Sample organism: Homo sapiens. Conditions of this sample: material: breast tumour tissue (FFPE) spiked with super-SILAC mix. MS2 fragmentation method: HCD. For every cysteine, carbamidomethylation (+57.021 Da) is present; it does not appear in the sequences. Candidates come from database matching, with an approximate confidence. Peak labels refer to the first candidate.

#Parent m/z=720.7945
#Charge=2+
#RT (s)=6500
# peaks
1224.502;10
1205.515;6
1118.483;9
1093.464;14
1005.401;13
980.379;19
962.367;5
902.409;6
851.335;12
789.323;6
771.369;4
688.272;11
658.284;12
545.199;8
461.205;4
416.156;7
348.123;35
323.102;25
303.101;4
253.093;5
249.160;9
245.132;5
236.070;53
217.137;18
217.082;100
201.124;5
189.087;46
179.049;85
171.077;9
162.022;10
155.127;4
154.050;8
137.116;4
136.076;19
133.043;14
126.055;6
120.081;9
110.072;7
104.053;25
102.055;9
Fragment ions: y1 (179.049), y2 (236.070), y3 (323.102), y6 (688.272), y7 (851.335), y8 (980.379), y9 (1093.464), y10 (1224.502), b2 (217.082), b3 (348.123), b4 (461.205), b8 (1005.401), b9 (1118.483), b10 (1205.515), y8-H2O (962.367), a2 (189.087), int. IS (201.124), int. MI-CO (217.137), int. MI (245.132), int. HD (253.093), int. YHD (416.156), int. EYHD (545.199), imm E (102.055), imm M (104.053), imm H (110.072), imm C(cam) (133.043), imm Y (136.076)
Sequence: SEMIEYHDISGC
Estimated confidence: 99%
Formula: C59H89N15O23S2; Share of listed intensity explained: 86%; Backbone bonds with an ion: 9 of 11; Protein match: Bifunctional glutamate/proline--tRNA ligase (EPRS1, P07814); Taxon: Homo sapiens; Neutral mass: 1439.574 Da; Stretches of unproven order: S1-E2, H7-D8